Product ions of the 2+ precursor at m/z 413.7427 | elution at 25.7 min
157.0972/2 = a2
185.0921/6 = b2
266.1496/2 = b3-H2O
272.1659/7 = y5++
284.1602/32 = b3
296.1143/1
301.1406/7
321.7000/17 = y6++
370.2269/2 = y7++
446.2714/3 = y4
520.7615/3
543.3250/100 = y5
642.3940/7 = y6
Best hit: SPVPGRTL
Match confidence: favoured, 70%
Lower-ranked matches: SPVPSRLA, outside chance, 25%
Another sequence also explains some of the peaks.

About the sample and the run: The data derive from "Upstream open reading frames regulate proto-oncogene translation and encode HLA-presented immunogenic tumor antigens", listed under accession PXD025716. The sample is from Homo sapiens. The sample: material: CD34-enriched hematopoietic progenitor cells from mobilized blood; clinical group: benign (no hematological malignancy); extract: HLA class I peptides (W6/32 immunoaffinity); method: nano-LC-MS/MS, Orbitrap Fusion Lumos, CID, positive. The peptides under study were measured in the absence of a protease digestion step. Fragmentation: CID.